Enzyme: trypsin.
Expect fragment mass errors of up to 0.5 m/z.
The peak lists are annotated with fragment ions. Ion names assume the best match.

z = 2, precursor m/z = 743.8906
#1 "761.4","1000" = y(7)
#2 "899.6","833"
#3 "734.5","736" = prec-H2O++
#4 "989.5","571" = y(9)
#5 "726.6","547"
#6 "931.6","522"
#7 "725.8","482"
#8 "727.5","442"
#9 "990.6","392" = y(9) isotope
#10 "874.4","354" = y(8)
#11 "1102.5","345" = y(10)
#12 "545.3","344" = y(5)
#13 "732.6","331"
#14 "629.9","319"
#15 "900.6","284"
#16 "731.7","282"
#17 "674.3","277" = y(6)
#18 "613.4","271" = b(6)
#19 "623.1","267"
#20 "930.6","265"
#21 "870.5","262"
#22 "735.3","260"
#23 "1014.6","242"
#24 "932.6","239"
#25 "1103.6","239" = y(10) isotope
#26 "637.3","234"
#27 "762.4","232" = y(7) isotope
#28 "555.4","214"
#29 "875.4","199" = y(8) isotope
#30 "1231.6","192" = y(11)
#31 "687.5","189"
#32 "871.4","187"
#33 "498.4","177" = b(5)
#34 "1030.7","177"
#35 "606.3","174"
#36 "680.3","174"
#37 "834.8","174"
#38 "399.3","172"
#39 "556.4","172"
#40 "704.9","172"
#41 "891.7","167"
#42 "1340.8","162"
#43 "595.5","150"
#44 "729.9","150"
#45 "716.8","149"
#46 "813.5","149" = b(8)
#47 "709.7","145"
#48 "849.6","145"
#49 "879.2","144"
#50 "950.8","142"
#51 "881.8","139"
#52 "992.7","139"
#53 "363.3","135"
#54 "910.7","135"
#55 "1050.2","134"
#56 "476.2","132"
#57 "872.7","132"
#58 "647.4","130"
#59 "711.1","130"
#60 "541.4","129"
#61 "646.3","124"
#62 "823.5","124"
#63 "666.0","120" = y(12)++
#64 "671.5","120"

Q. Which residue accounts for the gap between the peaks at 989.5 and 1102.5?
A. Spacing 113.0 -> leucine or isoleucine (L/I), residue mass 113.1.

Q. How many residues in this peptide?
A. Length: 14 residues.

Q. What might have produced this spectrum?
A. VGVELDISEGEIAR
Estimated confidence: confident, 99%